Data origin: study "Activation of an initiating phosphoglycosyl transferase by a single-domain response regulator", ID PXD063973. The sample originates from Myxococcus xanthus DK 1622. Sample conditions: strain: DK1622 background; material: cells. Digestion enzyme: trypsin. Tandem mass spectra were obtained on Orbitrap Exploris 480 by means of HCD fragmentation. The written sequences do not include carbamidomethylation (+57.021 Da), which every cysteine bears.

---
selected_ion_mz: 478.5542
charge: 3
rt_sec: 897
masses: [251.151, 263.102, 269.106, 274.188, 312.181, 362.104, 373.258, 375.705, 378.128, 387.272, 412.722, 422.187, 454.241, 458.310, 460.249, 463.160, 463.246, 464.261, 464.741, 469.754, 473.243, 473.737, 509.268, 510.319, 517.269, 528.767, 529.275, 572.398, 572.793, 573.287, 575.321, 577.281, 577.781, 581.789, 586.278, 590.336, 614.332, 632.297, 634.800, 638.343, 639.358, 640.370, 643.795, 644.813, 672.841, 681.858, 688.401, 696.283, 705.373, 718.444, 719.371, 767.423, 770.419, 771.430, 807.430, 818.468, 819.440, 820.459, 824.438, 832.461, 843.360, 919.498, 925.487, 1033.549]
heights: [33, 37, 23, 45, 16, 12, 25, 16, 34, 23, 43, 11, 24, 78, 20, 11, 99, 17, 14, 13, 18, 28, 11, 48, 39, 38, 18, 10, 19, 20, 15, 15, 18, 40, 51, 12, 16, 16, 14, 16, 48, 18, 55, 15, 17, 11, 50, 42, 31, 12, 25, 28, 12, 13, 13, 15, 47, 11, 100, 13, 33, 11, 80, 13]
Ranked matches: {"FDDMTGQEHVVR": "confident, 99%"}
PTMs: none
Elemental formula: C60H92N18O21S
Calculated mass: 1432.6405 Da
Error: +0.2 ppm
Backbone bonds with an ion: 10 of 11
Protein: DNA polymerase III subunit gamma/tau (dnaX, Q1DAZ7)
Position in protein: 15-26
Measured neutral mass: 1432.641 Da
Order not shown by the fragments: V11-R12
Matched peaks:
mz,ion
263.102,b_2
274.188,y_2
362.104,int. DDM
373.258,y_3
378.128,b_3
412.722,y_7++
454.241,y_8-H2O++
463.246,y_8++
510.319,y_4
528.767,y_9++
577.281,y_10-H2O++
577.781,y_10-H2O++ isotope
586.278,y_10++
639.358,y_5
643.795,y_11++
767.423,y_6
824.438,y_7
925.487,y_8